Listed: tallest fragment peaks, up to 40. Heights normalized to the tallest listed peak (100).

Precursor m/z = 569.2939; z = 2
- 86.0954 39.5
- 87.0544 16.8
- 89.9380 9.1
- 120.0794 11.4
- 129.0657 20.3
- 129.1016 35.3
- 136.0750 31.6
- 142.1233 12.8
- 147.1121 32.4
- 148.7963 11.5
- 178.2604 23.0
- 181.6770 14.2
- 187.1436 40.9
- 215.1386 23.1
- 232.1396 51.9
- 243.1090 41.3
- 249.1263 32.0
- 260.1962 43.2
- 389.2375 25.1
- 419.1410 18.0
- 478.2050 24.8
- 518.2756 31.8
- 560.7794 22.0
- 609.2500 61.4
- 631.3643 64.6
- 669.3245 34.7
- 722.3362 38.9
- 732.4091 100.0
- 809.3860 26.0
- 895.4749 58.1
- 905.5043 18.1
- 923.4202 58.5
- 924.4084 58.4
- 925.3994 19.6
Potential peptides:
1. AGNYTLEEIK - 0.99
Elemental formula: C50H80N12O18; Precursor mass error: +1.7 ppm; Cleavages seen: 8 of 9; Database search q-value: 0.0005; Measured neutral mass: 1136.573 Da; Cleavage: one end was not made by the enzyme; Order not shown by the fragments: A1-G2
Matched peaks: 86.0954 -> immonium L/I | 87.0544 -> immonium N | 129.0657 -> b2 | 129.1016 -> y1-H2O | 136.0750 -> immonium Y | 147.1121 -> y1 | 187.1436 -> int(TL-CO) | 215.1386 -> int(TL) | 243.1090 -> b3 | 260.1962 -> y2 | 389.2375 -> y3 | 518.2756 -> y4 | 560.7794 -> precursor-NH3++ | 631.3643 -> y5 | 732.4091 -> y6 | 895.4749 -> y7

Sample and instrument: Digestion enzyme: trypsin. How were the ions fragmented? By HCD.